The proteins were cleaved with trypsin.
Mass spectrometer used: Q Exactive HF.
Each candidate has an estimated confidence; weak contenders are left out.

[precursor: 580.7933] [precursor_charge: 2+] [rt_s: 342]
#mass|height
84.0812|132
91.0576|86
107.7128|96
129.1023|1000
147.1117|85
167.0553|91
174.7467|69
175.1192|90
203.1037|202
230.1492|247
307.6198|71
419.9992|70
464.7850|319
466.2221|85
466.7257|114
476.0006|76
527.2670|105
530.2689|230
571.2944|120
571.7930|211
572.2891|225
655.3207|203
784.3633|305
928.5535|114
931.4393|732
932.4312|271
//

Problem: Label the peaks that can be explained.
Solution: 931.4393 y(7)+, 784.3633 y(6)+, 230.1492 b(2)+, 530.2689 y(8)++, 572.2891 precursor-NH3++, 571.7930 precursor-H2O++, 655.3207 y(5)+, 84.0812 immonium K-NH3, 527.2670 y(4)+, 175.1192 y(1)+, 466.2221 y(7)++

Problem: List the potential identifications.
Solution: TKFEQHSQR
Match confidence: 0.99

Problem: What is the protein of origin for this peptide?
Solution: Dynamin-type G domain-containing protein (A0A7M7QSP6), residues 360 to 368; it is shared, with other genes numbering 4.

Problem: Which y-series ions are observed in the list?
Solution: y1, y4, y5, y6, y7 and y8.

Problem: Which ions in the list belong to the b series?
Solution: b2.